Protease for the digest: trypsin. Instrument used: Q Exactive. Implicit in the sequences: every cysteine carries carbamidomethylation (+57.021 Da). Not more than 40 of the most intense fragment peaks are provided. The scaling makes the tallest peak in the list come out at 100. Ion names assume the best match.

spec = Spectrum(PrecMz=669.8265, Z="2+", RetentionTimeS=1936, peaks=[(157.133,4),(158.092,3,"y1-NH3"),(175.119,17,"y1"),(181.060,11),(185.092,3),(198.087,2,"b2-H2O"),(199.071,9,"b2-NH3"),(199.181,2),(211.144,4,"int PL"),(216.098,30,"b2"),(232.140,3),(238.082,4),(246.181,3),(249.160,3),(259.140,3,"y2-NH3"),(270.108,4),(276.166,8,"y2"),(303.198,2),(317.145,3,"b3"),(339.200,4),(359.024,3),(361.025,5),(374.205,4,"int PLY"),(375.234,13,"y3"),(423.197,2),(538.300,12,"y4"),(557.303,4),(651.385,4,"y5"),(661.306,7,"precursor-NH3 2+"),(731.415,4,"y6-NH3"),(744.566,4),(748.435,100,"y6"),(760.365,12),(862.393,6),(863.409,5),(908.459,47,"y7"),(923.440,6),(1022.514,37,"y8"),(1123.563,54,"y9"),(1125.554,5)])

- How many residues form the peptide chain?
  11 residues long.

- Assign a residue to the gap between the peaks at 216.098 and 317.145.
  The gap amounts to 101.047; the matching residue is threonine (T) at residue mass 101.048.

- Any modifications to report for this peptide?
  Nope.

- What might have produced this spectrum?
  SQTNCPLYVTR (firm)

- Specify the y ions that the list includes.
  y1, y2, y3, y4, y5, y6, y7, y8 and y9.

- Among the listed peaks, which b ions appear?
  b2 and b3.

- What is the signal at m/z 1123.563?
  m/z 1123.563 is due to y9, that is, the last 9 residues (TNCPLYVTR), charge 1+.